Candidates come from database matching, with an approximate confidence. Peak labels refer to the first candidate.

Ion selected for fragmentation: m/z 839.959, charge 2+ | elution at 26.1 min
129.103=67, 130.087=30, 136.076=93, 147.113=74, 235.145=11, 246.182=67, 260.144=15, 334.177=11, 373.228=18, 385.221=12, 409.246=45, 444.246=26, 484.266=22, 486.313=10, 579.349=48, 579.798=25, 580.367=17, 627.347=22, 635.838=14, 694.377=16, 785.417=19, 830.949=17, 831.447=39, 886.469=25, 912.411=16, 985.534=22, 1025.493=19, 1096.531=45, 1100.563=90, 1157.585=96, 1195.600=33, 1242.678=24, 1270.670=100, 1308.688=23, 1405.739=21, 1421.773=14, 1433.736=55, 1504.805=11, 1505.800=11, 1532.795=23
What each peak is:
- y1 +K, 147.113
- y2 +V, 246.182
- y3 +Y, 409.246
- y5 +GL, 579.349
- y6 +D, 694.377
- b3 +RVE, 385.221
- b5 +LE, 627.347
- b7 +SA, 785.417
- b8 +T, 886.469
- b9 +V, 985.534
- b10 +D, 1100.563
- b11 +G, 1157.585
- b12 +L, 1270.670
- b12^2+, 635.838
- b13 +Y, 1433.736
- b14 +V, 1532.795
- y1-H2O, 129.103
- y1-NH3, 130.087
- y13-H2O, 1405.739
- y14-H2O, 1504.805
- b9-H2O^2+, 484.266
- a12, 1242.678
- prec-H2O^2+, 830.949
- prec-NH3^2+, 831.447
- int. GLY, 334.177
- imm. Y, 136.076
- y14-H2O isotope, 1505.800
Ranked matches:
1. RVELESATVDGLYVK - firm
PTMs: none
Share of listed intensity explained: 80%
Backbone bonds with an ion: 10 of 14
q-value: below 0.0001
Protein's organism: Nitratidesulfovibrio vulgaris
Order taken from the database: R1-E3, L4-E5, S6-A7

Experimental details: Species in the dataset: Nitratidesulfovibrio vulgaris str. Hildenborough and Methanococcus maripaludis S2. Conditions of this sample: material: whole cells; medium: CCMA medium, anaerobic, 37 °C; time: stationary phase. Proteins were proteolysed with trypsin. Measured on Orbitrap Exploris 480 (HCD).